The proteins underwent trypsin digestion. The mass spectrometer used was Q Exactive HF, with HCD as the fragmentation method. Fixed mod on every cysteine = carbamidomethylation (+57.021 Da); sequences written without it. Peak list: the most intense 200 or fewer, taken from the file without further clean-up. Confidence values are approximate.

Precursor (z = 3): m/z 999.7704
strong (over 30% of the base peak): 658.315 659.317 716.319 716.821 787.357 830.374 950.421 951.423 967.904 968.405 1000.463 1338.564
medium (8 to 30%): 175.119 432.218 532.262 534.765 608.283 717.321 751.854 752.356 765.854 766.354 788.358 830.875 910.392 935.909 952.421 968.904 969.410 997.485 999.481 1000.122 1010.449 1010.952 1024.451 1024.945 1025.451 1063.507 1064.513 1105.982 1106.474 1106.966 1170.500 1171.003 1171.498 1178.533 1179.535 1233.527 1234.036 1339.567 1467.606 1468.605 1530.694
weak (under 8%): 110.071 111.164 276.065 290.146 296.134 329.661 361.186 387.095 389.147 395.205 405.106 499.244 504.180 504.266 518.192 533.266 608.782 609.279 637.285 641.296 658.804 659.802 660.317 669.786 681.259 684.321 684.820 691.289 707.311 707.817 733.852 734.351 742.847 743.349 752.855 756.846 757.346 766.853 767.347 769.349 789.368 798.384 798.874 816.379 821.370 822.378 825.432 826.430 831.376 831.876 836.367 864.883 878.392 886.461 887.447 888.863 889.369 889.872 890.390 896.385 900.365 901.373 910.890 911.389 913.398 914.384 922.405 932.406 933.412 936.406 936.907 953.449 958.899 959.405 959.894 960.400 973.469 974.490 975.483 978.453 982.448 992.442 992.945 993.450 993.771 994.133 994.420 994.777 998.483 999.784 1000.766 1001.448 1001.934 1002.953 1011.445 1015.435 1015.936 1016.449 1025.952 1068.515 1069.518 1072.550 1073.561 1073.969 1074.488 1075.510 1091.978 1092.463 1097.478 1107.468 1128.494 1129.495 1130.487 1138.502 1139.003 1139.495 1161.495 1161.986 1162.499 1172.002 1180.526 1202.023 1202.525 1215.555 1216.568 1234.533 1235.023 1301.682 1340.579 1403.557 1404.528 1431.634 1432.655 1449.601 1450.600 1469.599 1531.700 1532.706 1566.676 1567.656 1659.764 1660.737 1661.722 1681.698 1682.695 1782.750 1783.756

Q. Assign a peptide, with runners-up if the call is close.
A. ASHVHPPVGDAM[+15.9949]TDVECDIYEPEAADR, 0.99

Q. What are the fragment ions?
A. 175.12 y(1), 290.15 y(2), 361.19 y(3), 432.22 y(4), 658.32 y(6), 329.66 y(6)²⁺, 787.36 y(7), 950.42 y(8), 1063.51 y(9), 1178.53 y(10), 1338.56 y(11), 669.79 y(11)²⁺, 1467.61 y(12), 1566.68 y(13), 1681.70 y(14), 1782.75 y(15), 1233.53 y(22)²⁺, 296.13 b(3), 395.21 b(4), 532.26 b(5), 825.43 b(8), 997.49 b(10), 499.24 b(10)²⁺, 1068.52 b(11), 534.77 b(11)²⁺, 1215.56 b(12), 608.28 b(12)²⁺, 658.80 b(13)²⁺, 1431.63 b(14), 716.32 b(14)²⁺, 1530.69 b(15), 765.85 b(15)²⁺, 830.37 b(16)²⁺, 910.39 b(17)²⁺, 967.90 b(18)²⁺, 1024.45 b(19)²⁺, 1105.98 b(20)²⁺, 1170.50 b(21)²⁺, 769.35 y(7)-H2O, 932.41 y(8)-H2O, 1161.50 y(10)-NH3, 1449.60 y(12)-H2O, 707.31 b(14)-H2O²⁺, 756.85 b(15)-H2O²⁺, 821.37 b(16)-H2O²⁺, 958.90 b(18)-H2O²⁺, 1015.44 b(19)-H2O²⁺, 504.27 a(5), 993.77 precursor-H2O³⁺, 276.07 int. CD, 387.10 int. ECD-H2O, 389.15 int. VEC, 405.11 int. ECD, 518.19 int. ECDI, 110.07 immonium H, 533.27 b(5) iso1, 608.78 b(12)²⁺ iso1, 609.28 b(12)²⁺ iso2, 659.32 y(6) iso1, 660.32 y(6) iso2, 707.82 b(14)-H2O²⁺ iso1, 716.82 b(14)²⁺ iso1, 717.32 b(14)²⁺ iso2, 757.35 b(15)-H2O²⁺ iso1, 766.35 b(15)²⁺ iso1, 766.85 b(15)²⁺ iso2, 788.36 y(7) iso1, 789.37 y(7) iso2, 826.43 b(8) iso1, 830.88 b(16)²⁺ iso1, 831.38 b(16)²⁺ iso2, 831.88 b(16)²⁺ iso3, 910.89 b(17)²⁺ iso1, 911.39 b(17)²⁺ iso2, 933.41 y(8)-H2O iso1, 951.42 y(8) iso1, 952.42 y(8) iso2, 959.41 b(18)-H2O²⁺ iso1, 968.41 b(18)²⁺ iso1, 968.90 b(18)²⁺ iso2, 969.41 b(18)²⁺ iso3, 998.48 b(10) iso1, 1015.94 b(19)-H2O²⁺ iso1, 1024.95 b(19)²⁺ iso1, 1025.45 b(19)²⁺ iso2, 1025.95 b(19)²⁺ iso3, 1064.51 y(9) iso1, 1069.52 b(11) iso1, 1106.47 b(20)²⁺ iso1, 1106.97 b(20)²⁺ iso2, 1107.47 b(20)²⁺ iso3, 1162.50 y(10)-NH3 iso1, 1171.00 b(21)²⁺ iso1, 1171.50 b(21)²⁺ iso2, 1172.00 b(21)²⁺ iso3, 1179.54 y(10) iso1, 1216.57 b(12) iso1, 1234.04 y(22)²⁺ iso1, 1234.53 y(22)²⁺ iso2, 1339.57 y(11) iso1, 1340.58 y(11) iso2, 1450.60 y(12)-H2O iso1, 1468.61 y(12) iso1, 1469.60 y(12) iso2, 1531.70 b(15) iso1, 1532.71 b(15) iso2, 1682.70 y(14) iso1, 1783.76 y(15) iso1

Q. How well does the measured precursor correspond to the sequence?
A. The error is -0.8 ppm relative to the theoretical m/z of 999.7712.

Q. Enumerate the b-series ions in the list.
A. b3, b4, b5, b8, b10, b11, b12, b13, b14, b15, b16, b17, b18, b19, b20 and b21.

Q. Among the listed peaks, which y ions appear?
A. y1, y2, y3, y4, y6, y7, y8, y9, y10, y11, y12, y13, y14, y15 and y22.